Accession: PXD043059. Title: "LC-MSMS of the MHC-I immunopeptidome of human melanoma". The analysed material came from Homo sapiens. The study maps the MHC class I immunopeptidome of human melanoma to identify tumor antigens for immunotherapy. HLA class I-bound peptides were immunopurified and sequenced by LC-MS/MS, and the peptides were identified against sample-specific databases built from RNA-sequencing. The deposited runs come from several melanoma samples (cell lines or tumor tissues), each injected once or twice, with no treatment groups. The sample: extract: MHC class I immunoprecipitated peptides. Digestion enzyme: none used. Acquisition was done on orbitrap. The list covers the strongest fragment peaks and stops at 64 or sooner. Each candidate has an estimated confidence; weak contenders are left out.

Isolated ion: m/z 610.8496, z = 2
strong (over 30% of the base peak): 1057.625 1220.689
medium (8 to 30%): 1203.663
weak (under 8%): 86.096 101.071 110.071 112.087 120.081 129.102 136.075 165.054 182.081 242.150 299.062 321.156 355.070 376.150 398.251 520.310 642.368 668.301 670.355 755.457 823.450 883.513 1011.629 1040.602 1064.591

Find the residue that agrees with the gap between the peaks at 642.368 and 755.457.
The two peaks differ by 113.089; this matches leucine or isoleucine (L/I), residue mass 113.084.

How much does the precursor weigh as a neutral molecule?
In daltons, 1219.685, from (m/z − 1.00728) × 2.

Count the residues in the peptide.
Length: 9 residues.

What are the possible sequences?
- RLQPFLQRY: almost certain, 99%

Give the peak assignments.
imm L/I = 86.096, imm Q = 101.071, imm R-NH3 = 112.087, imm F = 120.081, imm Y = 136.075, y1+ = 182.081, y2-NH3+ = 321.156, b3+ = 398.251, b8++ = 520.310, b5+ = 642.368, b6+ = 755.457, y6+ = 823.450, b7+ = 883.513, y8+ = 1064.591, precursor+ = 1220.689

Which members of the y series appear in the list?
y1, y6 and y8.